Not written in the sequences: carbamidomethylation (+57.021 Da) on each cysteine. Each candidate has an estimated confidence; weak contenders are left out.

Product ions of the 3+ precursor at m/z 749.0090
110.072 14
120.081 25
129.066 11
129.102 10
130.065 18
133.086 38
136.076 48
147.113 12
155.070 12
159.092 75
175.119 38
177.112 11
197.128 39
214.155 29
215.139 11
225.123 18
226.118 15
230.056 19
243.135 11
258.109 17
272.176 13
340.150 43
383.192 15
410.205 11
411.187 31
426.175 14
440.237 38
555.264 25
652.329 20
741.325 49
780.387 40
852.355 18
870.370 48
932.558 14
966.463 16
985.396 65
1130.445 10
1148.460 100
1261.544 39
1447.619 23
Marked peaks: {"y(1) +R": 175.119, "y(3) +QH": 440.237, "y(4) +D": 555.264, "y(6) +GE": 741.325, "y(7) +E": 870.370, "y(8) +D": 985.396, "y(9) +Y": 1148.460, "y(10) +L": 1261.544, "y(11) +W": 1447.619, "y(7)-H2O": 852.355, "y(9)-H2O": 1130.445, "b(2)-NH3": 225.123, "b(3)-NH3": 340.150, "b(4)-H2O": 410.205, "b(4)-NH3": 411.187, "b(6)-H2O": 652.329, "b(7)-H2O": 780.387, "b(8)-H2O": 966.463, "a(2)": 214.155, "internal LE-CO": 215.139, "internal LE": 243.135, "internal EQ": 258.109, "Imm-H": 110.072, "Imm-Y": 136.076, "Imm-W": 159.092}
Best hit: QLDALEQWLYDEGEDQHR
Conf.: very strong
Modifications: none; Mass error: -1.4 ppm; Bond coverage: 9 of 17; Neutral mass: 2244.005 Da; Termini: one end was not made by the enzyme

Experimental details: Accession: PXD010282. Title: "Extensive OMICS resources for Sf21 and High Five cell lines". The study covers Spodoptera frugiperda and Trichoplusia ni. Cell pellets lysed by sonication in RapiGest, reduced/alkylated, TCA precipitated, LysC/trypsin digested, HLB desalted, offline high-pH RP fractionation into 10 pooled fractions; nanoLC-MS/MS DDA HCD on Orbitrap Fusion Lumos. Sample conditions: strain: Sf21; material: cells; extract: tryptic peptides, high pH reversed-phase prefractionated; method: MaxQuant Andromeda peak list, HCD FTMS. The peptides come from proteins digested with trypsin. Note that fragments of known charge are reported as if singly charged.